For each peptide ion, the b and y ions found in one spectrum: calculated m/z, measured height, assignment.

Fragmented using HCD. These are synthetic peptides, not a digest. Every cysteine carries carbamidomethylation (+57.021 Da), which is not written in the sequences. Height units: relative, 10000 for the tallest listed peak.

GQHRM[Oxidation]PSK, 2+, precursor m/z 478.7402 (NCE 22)
> 386.200   300 [y6²⁺]
> 405.687   200 [b7²⁺]
> 450.229   1100 [y7²⁺]
> 478.233   1300 [y4]
> 479.247   10000 [b4]
> 626.283   200 [b5]
> 771.393   100 [y6]

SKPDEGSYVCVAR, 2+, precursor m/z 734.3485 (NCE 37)
> 175.119   2000 [y1]
> 216.134   2300 [b2]
> 246.156   900 [y2]
> 345.224   700 [y3]
> 505.255   2200 [y4]
> 604.324   2200 [y5]
> 626.785   1300 [y11²⁺]
> 767.387   2600 [y6]
> 854.419   2100 [y7]
> 911.440   6401 [y8]
> 1040.483   7300 [y9]
> 1155.510   6699 [y10]
> 1252.563   10000 [y11]

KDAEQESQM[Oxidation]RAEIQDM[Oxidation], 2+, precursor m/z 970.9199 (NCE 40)
> 166.053   8248 [y1]
> 244.129   10000 [b2]
> 281.080   9126 [y2]
> 315.166   5968 [b3]
> 409.139   2457 [y3]
> 444.209   4563 [b4]
> 522.223   877 [y4]
> 572.267   2633 [b5]
> 610.272   877 [b10²⁺]
> 645.791   877 [b11²⁺]
> 701.310   3685 [b6]
> 710.312   4036 [b12²⁺]
> 766.854   1229 [b13²⁺]
> 788.342   1229 [b7]
> 878.404   1404 [y7]
> 888.397   1580 [b15²⁺]
> 916.401   1404 [b8]
> 1240.530   702 [y10]

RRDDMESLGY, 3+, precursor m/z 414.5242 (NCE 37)
> 157.108   400 [b2²⁺]
> 182.081   6401 [y1]
> 214.622   1400 [b3²⁺]
> 239.103   1801 [y2]
> 272.135   10000 [b4²⁺]
> 313.210   300 [b2]
> 337.656   900 [b5²⁺]
> 402.177   4900 [b6²⁺]
> 428.236   300 [b3]
> 445.693   3401 [b7²⁺]
> 502.235   300 [b8²⁺]
> 530.746   400 [b9²⁺]
> 543.263   300 [b4]
> 674.304   200 [b5]
> 803.346   500 [b6]
> 890.378   200 [b7]

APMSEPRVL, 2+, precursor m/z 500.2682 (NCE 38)
> 132.102   300 [y1]
> 169.097   2200 [b2]
> 387.271   200 [y3]
> 464.750   800 [y8²⁺]
> 484.324   10000 [y4]
> 613.367   1000 [y5]
> 700.399   9800 [y6]
> 831.439   9302 [y7]
> 928.492   800 [y8]

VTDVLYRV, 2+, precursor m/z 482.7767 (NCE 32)
> 118.086   300 [y1]
> 201.123   1899 [b2]
> 274.187   400 [y2]
> 316.150   2000 [b3]
> 415.219   200 [b4]
> 437.251   2200 [y3]
> 550.335   5298 [y4]
> 649.403   4399 [y5]
> 764.430   10000 [y6]
> 847.467   400 [b7]
> 865.478   5698 [y7]

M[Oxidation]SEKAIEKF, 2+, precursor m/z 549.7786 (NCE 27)
> 166.086   2100 [y1]
> 235.075   1899 [b2]
> 294.181   5298 [y2]
> 364.117   1700 [b3]
> 403.192   300 [b7²⁺]
> 423.224   1899 [y3]
> 432.745   100 [y7²⁺]
> 467.239   6201 [b8²⁺]
> 492.212   800 [b4]
> 536.308   900 [y4]
> 563.249   2100 [b5]
> 607.345   1500 [y5]
> 676.333   4700 [b6]
> 735.440   1500 [y6]
> 805.376   10000 [b7]
> 864.483   1100 [y7]
> 933.471   1100 [b8]
> 951.515   1100 [y8]

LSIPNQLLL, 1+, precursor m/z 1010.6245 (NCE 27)
> 486.329   400 [y4]
> 525.303   200 [b5]
> 653.362   1300 [b6]
> 697.424   10000 [y6]
> 766.446   1500 [b7]
> 810.508   1200 [y7]
> 879.530   500 [b8]

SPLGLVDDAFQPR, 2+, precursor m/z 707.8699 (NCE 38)
> 175.119   900 [y1]
> 185.092   7798 [b2]
> 272.172   4199 [y2]
> 298.176   2300 [b3]
> 355.198   5498 [b4]
> 400.230   1000 [y3]
> 468.282   1500 [b5]
> 547.299   1300 [y4]
> 567.350   100 [b6]
> 618.336   10000 [y5]
> 664.354   100 [y12²⁺]
> 733.363   6001 [y6]
> 848.390   5801 [y7]
> 947.458   6699 [y8]
> 1060.542   2200 [y9]
> 1117.564   7998 [y10]
> 1230.648   2600 [y11]

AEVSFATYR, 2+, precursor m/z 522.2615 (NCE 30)
> 175.119   300 [y1]
> 201.087   8301 [b2]
> 300.155   1000 [b3]
> 329.171   200 [y5²⁺]
> 338.182   400 [y2]
> 372.687   200 [y6²⁺]
> 387.187   500 [b4]
> 422.222   200 [y7²⁺]
> 439.230   1200 [y3]
> 510.267   3000 [y4]
> 657.336   3501 [y5]
> 744.367   10000 [y6]
> 843.436   6099 [y7]
> 972.479   200 [y8]

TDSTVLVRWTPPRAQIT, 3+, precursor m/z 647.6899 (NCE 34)
> 120.066   700 [y1]
> 217.082   5801 [b2]
> 233.150   200 [y2]
> 304.114   700 [b3]
> 391.730   500 [y7²⁺]
> 405.162   100 [b4]
> 504.230   100 [b5]
> 613.344   700 [y10²⁺]
> 662.878   1899 [y11²⁺]
> 685.399   1000 [y6]
> 719.420   5400 [y12²⁺]
> 768.954   4399 [y13²⁺]
> 782.452   3999 [y7]
> 819.478   3000 [y14²⁺]
> 854.960   500 [b15²⁺]
> 862.994   10000 [y15²⁺]
> 872.484   300 [b8]
> 883.500   500 [y8]
> 911.502   500 [b16²⁺]
> 920.507   2300 [y16²⁺]
> 1058.563   200 [b9]
> 1069.579   800 [y9]
> 1159.611   100 [b10]